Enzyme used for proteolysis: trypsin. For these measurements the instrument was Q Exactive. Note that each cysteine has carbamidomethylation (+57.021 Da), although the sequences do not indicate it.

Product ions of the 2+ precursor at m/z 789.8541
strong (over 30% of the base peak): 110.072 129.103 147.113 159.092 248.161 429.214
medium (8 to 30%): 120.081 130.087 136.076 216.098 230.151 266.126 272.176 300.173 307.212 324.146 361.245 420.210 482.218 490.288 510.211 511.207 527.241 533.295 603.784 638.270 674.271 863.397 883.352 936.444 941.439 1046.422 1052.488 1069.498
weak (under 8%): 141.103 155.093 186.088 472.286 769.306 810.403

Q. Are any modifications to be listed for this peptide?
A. No, nothing to report.

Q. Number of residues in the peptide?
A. It contains 13 residues.

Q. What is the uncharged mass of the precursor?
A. Neutral mass = 2 × (m/z − 1.00728) = 1577.694 Da.

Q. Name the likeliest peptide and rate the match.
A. DAWHQMNYIGDTK
How sure: very strong, 99%

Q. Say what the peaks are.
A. 110.072 (imm. H), 129.103 (y(1)-H2O), 130.087 (y(1)-NH3), 136.076 (imm. Y), 147.113 (y(1)), 159.092 (imm. W), 230.151 (y(2)-H2O), 248.161 (y(2)), 266.126 (HQ internal), 324.146 (WH internal), 420.210 (y(4)), 482.218 (a(4)), 510.211 (b(4)), 511.207 (HQMN internal), 533.295 (y(5)), 603.784 (y(10) 2+), 638.270 (b(5)), 769.306 (b(6)), 810.403 (y(7)), 883.352 (b(7)), 941.439 (y(8)), 1046.422 (b(8)), 1069.498 (y(9))

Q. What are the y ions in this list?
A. y1, y2, y4, y5, y7, y8, y9 and y10.